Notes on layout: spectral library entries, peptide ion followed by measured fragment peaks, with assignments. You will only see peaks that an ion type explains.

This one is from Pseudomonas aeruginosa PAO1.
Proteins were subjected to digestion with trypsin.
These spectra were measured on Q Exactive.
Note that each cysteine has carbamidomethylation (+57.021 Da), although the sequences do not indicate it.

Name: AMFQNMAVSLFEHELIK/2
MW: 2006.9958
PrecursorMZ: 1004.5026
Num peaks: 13
175.089 18 a2
203.085 44 b2
243.109 20 int(QN)
267.110 19 int(EH)
276.134 89 int(FQ)
390.176 63 int(FQN)
502.325 22 y4
639.384 32 y5
1115.610 100 y9
1214.683 36 y10
1285.727 85 y11
1416.756 34 y12
1530.799 39 y13
Confidence: 99%

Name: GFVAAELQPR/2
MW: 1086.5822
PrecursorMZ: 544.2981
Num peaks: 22
158.092 3 y1-NH3
171.113 14 int(VA)
173.092 8 int(AE-CO)
175.119 25 y1
177.102 68 a2
201.087 9 int(AE)
205.097 62 b2
226.117 3 int(QP)
242.149 4 int(LQ)
243.133 4 int(EL)
255.145 24 y2-NH3
272.125 3 int(AAE)
272.172 27 y2
304.164 33 b3
314.171 5 int(AEL)
385.205 3 int(AAEL)
400.228 15 y3
513.313 42 y4
642.356 34 y5
713.392 86 y6
784.428 100 y7
883.503 27 y8
Confidence: 99%

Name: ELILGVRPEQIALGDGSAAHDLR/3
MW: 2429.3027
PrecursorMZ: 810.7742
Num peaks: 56
157.133 3 int(IA-CO)
171.112 11 int(LG)
175.118 17 y1
185.128 3 int(IA)
215.138 70 a2
225.123 10 b2-H2O
229.118 3 int(DL)
243.133 78 b2
270.647 6 y4^2
284.196 3 int(ILG)
286.140 3 int(LGD)
288.202 100 y2
338.207 12 b3-H2O
355.160 5 int(PEQ)
356.217 37 b3
385.202 5 y7^2
403.229 12 y3
413.712 9 y8^2
451.292 6 b4-H2O
469.301 5 b4
471.226 3 y9^2
499.735 12 y10^2
539.285 7 int(PEQIA)
540.289 15 y4
556.277 14 y11^2
568.325 14 b10^2
591.795 7 y12^2
611.322 15 y5
624.864 5 b11^2
660.386 3 b12^2
682.359 14 y6
769.397 12 y7
826.413 55 y8
941.440 21 y9
952.997 6 y18^2
973.003 3 y19-NH3^2
980.455 3 y10-H2O
981.507 40 y19^2
989.570 5 b9-H2O
998.462 90 y10
1007.584 10 b9
1038.052 31 y20^2
1038.551 51 y20^2+i
1063.547 3 b21-NH3^2
1072.061 3 b21^2
1094.591 19 y21^2
1107.645 3 a10
1111.545 41 y11
1117.630 14 b10-H2O
1135.648 29 b10
1182.578 25 y12
1248.736 8 b11
1291.764 7 a12
1301.747 3 b12-H2O
1302.736 6 b12-NH3
1319.762 26 b12
Confidence: 99%